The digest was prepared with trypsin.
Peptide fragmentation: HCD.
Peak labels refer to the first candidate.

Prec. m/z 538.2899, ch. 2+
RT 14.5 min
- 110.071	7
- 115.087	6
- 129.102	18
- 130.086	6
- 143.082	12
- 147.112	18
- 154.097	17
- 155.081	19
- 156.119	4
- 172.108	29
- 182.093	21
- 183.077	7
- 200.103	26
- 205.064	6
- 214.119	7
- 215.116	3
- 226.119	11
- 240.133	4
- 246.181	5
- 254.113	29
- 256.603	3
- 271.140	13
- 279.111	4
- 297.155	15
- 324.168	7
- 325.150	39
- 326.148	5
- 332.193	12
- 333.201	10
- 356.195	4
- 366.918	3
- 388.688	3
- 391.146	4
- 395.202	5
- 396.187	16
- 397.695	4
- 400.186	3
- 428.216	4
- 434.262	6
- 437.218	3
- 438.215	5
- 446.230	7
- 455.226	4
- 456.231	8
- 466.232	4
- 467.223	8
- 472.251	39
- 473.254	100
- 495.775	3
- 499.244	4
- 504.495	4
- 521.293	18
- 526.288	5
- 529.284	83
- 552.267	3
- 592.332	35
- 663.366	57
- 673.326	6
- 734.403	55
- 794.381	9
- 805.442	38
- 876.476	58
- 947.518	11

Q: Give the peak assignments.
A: {"y1 +K": 147.11, "y2 +V": 246.18, "y4 +TS": 434.26, "y5 +S": 521.29, "y6 +A": 592.33, "y7 +A": 663.37, "y8 +A": 734.40, "y9 +A": 805.44, "y10 +A": 876.48, "y11 +A": 947.52, "b2 +QA": 200.10, "b3 +A": 271.14, "y1-H2O": 129.10, "y1-NH3": 130.09, "b2-H2O": 182.09, "b2-NH3": 183.08, "b3-NH3": 254.11, "b4-H2O": 324.17, "b4-NH3": 325.15, "b5-H2O": 395.20, "b5-NH3": 396.19, "b6-NH3": 467.22, "a2": 172.11, "p-H2O^2": 529.28, "internal AA-CO": 115.09, "internal AA": 143.08, "internal AAA": 214.12}

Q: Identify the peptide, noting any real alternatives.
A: QAAAAAASTSVK (confident)

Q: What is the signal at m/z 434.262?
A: The ion y4 accounts for m/z 434.262: the last 4 residues (TSVK), charge 1+.

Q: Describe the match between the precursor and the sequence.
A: Expected m/z 538.2907; deviation -1.6 ppm.

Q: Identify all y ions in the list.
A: y1, y2, y4, y5, y6, y7, y8, y9, y10 and y11.

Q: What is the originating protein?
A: NADH dehydrogenase [ubiquinone] 1 alpha subcomplex subunit 6 (Ndufa6, Q9CQZ5, Mus musculus), residues 10 to 21.